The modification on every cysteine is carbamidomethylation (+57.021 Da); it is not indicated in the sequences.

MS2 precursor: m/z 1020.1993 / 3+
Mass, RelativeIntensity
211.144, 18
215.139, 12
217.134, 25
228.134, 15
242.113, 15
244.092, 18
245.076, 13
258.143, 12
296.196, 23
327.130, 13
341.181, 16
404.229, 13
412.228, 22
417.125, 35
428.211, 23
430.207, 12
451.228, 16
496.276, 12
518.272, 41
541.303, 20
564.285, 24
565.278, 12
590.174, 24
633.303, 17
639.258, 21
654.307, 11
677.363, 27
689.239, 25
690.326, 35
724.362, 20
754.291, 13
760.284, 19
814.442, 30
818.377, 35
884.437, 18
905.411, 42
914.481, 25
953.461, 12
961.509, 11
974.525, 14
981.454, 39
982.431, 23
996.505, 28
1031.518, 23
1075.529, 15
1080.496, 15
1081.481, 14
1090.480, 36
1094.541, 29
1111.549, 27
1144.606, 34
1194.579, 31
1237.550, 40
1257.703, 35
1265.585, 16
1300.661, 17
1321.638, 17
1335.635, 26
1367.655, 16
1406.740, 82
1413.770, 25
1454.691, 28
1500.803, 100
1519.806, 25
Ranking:
1) SLTGTVIDSGDGVTHVIPVVDGYVIGSCIK (0.60)
2) none of these (0.40)
Precursor neutral mass: 3057.576 Da
Marked peaks: 564.29 y(5)+; 677.36 y(6)+; 996.51 y(9)+; 1111.55 y(10)+; 1406.74 y(13)+; 1519.81 y(14)+; 974.53 b(20)++; 1094.54 y(10)-NH3+; 341.18 b(4)-H2O+; 541.30 b(6)-H2O+
Likely interfering peptide: LAENISGVILFEETLHQK [z=2] - 412.23 y(3)+; 428.21 b(4)+; 1031.52 y(8)+; 1144.61 y(9)+; 1413.77 y(12)+; 1500.80 y(13)+

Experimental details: Sample from Schistosoma mansoni. Sample conditions: material: male head; time: adult, 45 days after mouse infection; sex: male. Peptides were produced with trypsin as the protease.